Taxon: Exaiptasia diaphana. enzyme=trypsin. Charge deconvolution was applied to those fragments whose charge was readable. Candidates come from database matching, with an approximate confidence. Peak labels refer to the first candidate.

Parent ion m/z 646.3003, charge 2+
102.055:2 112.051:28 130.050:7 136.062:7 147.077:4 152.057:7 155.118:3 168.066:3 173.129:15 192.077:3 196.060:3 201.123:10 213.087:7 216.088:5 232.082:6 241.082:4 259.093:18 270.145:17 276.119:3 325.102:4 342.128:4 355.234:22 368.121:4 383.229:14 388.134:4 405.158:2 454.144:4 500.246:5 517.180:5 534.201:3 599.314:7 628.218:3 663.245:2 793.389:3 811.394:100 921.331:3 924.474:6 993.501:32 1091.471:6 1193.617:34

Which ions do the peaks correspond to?
500.246 y4+ | 599.314 y5+ +V | 811.394 y7+ +PD | 924.474 y8+ +L | 1091.471 y9+ +S[Phospho] | 201.123 b2+ +SL | 368.121 b3+ +S[Phospho] | 793.389 y7-H2O+ | 993.501 y9-H3PO4+ | 270.145 b3-H3PO4+ | 383.229 b4-H3PO4+ | 173.129 a2+ | 213.087 int. PD | 102.055 immonium E

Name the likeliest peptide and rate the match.
SLS[Phospho]LPDVSHEK (almost certain)

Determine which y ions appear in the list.
y4, y5, y7, y8 and y9.

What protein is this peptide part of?
Ras association domain-containing protein 1-like (A0A913XZL1), residues 85 to 95.

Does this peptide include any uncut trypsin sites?
No missed cleavages.

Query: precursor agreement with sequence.
We calculate m/z 646.3001, so the error is +0.3 ppm.